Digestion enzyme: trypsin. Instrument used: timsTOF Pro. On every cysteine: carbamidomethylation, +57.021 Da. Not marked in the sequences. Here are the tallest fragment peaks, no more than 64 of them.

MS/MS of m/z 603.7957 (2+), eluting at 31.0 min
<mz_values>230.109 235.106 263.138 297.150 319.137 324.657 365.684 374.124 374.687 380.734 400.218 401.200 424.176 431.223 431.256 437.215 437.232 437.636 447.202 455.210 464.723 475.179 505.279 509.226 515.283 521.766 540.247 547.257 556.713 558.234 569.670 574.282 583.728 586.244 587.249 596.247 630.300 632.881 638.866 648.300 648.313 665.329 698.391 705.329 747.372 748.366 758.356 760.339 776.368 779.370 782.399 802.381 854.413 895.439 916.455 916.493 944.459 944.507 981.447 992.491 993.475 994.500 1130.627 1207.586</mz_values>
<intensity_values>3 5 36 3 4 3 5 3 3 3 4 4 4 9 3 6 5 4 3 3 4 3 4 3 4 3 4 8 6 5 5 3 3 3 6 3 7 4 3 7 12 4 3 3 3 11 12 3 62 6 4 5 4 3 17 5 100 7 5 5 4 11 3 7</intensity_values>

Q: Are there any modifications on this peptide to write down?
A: None to report.

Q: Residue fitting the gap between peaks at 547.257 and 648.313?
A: Gap 101.056: threonine (T), residue mass 101.048.

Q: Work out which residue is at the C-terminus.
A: F, that is, phenylalanine.

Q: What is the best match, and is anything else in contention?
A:
1. RQDFTQPAPF - 98%

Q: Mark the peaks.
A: 944.459: b8 | 776.368: b6 | 263.138: y2 | 916.455: a8 | 758.356: b6-H2O | 648.313: b5 | 748.366: a6 | 431.223: y4 | 547.257: b4 | 630.300: b5-H2O | 437.215: b7 2+ | 324.657: b5 2+

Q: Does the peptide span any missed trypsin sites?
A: 1 in total, after R1.